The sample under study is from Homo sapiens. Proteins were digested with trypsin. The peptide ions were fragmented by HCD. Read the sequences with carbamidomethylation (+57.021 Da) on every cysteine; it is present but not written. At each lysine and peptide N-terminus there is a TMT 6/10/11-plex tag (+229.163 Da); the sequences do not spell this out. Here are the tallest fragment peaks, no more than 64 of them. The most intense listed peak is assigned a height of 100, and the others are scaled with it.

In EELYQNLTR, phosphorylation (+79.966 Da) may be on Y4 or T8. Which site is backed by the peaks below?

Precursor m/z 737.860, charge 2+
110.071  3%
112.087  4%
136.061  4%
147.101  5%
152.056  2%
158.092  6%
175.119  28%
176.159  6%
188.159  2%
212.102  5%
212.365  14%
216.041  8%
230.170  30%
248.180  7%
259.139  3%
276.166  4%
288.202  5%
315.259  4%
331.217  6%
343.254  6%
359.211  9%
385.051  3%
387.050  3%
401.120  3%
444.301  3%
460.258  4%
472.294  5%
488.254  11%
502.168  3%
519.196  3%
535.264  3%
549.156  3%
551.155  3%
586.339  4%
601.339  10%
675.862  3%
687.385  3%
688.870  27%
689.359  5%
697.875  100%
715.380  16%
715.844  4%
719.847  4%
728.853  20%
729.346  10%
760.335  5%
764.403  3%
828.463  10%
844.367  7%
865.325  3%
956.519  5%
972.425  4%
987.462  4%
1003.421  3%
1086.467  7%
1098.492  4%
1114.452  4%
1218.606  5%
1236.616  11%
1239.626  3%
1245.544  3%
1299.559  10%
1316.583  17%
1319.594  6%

The site of modification is Y4; the peptide is EELY(ph)QNLTR. On the basis of b4+ at 844.367, b5+ at 972.425 and b6+ at 1086.467, the site that fits is Y4, not T8.

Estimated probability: 99%
Ion assignments: y1+ +R (175.119) | y2+ +T (276.166) | y7+ (987.462) | b1+ +E (359.211) | b2+ +E (488.254) | b3+ +L (601.339) | b4+ +Y(ph) (844.367) | b5+ +Q (972.425) | b6+ +N (1086.467) | y1-NH3+ (158.092) | y2-NH3+ (259.139) | y8-H2O+ (1098.492) | a1+ (331.217) | a2+ (460.258) | precursor-H3PO4++ (688.870) | precursor-H2O++ (728.853) | precursor-NH3++ (729.346) | immonium R-NH3 (112.087) | immonium Y(ph) (216.041) | whole tag (230.170)